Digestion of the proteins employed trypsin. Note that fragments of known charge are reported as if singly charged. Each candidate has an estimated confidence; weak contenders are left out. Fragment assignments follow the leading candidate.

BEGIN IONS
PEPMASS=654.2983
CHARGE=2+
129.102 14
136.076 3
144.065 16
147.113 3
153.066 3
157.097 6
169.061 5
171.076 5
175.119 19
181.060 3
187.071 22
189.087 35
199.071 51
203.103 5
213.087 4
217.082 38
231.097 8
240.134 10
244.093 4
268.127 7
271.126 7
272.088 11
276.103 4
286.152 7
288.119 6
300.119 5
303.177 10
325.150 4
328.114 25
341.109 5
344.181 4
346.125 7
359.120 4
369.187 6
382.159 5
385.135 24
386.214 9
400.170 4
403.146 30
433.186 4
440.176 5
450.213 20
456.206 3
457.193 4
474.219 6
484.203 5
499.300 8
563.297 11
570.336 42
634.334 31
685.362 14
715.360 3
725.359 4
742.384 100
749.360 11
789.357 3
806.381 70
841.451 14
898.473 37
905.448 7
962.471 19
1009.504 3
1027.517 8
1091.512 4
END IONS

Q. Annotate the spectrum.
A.
129.102  int GV-CO
157.097  int GV
169.061  int EG-H2O
175.119  y1
187.071  int EG
189.087  a2
199.071  b2-H2O
203.103  int TE-CO
213.087  int TE-H2O
217.082  b2
231.097  int TE
244.093  int GDA
276.103  int M(ox)Q
286.152  y2-NH3
288.119  int TEG
303.177  y2
328.114  b3-H2O
346.125  b3
385.135  b4-H2O
386.214  y3-CH4SO
403.146  b4
433.186  y3-NH3
450.213  y3
484.203  b5-H2O
499.300  y4-CH4SO
563.297  y4
570.336  y5-CH4SO
634.334  y5
685.362  y6-CH4SO
742.384  y7-CH4SO
749.360  y6
789.357  y7-NH3
806.381  y7
841.451  y8-CH4SO
898.473  y9-CH4SO
905.448  y8
962.471  y9
1027.517  y10-CH4SO
1091.512  y10

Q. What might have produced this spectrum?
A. DTEGVGDAIM(ox)QR (99%)